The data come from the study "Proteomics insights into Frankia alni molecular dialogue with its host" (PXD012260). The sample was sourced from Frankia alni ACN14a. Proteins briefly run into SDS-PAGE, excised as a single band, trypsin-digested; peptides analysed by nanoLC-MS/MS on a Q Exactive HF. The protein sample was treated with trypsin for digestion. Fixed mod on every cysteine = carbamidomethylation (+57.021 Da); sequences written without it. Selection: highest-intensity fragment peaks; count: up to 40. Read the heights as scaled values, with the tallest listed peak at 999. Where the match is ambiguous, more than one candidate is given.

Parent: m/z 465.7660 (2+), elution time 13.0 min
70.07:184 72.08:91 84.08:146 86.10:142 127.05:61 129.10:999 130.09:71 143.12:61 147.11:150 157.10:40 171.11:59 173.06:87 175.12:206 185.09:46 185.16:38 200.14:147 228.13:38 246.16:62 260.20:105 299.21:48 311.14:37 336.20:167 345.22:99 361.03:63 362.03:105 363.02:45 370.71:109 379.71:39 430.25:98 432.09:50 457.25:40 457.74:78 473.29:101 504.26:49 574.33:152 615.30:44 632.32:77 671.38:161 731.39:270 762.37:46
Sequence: AKVQDELK
Confidence: 0.99
Competing matches: none found
Mods: none
Formula: C40H71N11O14
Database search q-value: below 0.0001
Protein: ATP-dependent protease, Hsp 100, part of multi-chaperone system with DnaK, DnaJ, and GrpE (clpB, Q0RB85)
Residues: 692-699
Organism: Frankia alni
Neutral mass: 929.517 Da
Order not shown by the fragments: D5-E6
Identified fragments: 72.08 V immonium, 84.08 K-NH3 immonium, 86.10 L/I immonium, 129.10 y1-H2O, 130.09 y1-NH3, 147.11 y1, 200.14 b2, 260.20 y2, 299.21 b3, 430.25 y7(2+), 457.25 precursor-NH3(2+), 504.26 y4, 615.30 y5-NH3, 632.32 y5, 731.39 y6